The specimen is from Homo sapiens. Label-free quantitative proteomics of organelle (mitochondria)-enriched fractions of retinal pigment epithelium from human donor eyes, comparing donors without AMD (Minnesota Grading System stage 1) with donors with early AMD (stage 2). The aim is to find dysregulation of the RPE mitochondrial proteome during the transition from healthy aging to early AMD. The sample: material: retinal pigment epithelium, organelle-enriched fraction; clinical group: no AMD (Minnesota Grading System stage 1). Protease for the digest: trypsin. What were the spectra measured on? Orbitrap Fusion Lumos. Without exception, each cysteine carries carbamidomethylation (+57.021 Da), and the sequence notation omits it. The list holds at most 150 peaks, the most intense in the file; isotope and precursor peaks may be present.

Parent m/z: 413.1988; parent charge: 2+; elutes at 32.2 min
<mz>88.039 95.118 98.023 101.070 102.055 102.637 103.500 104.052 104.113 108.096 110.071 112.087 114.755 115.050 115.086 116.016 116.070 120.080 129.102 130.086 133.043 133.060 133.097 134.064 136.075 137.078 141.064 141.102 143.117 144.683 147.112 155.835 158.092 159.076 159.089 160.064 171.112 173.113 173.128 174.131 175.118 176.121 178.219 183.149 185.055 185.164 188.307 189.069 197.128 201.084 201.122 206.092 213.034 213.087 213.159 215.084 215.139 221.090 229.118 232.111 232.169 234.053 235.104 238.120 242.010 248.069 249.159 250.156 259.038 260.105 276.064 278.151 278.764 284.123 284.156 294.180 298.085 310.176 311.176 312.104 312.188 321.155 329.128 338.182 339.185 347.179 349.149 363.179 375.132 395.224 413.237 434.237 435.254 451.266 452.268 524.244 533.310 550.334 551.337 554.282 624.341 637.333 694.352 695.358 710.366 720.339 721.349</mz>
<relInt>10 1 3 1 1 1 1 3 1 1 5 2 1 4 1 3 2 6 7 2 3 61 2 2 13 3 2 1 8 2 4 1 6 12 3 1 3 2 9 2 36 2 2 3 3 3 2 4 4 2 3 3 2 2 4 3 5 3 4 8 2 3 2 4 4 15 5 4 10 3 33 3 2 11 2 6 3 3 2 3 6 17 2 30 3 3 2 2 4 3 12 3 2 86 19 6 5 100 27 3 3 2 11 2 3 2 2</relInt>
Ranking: {"DCGKAFK": 0.75}
Peak assignments: 147.112 y1 +K | 294.180 y2 +F | 550.334 y5 +GKA | 710.366 y6 +C | 276.064 b2 +DC | 129.102 y1-H2O | 130.086 y1-NH3 | 533.310 y5-NH3 | 88.039 a1 | 248.069 a2 | 120.080 immonium F | 133.043 immonium C(cam) | 551.337 y5 iso1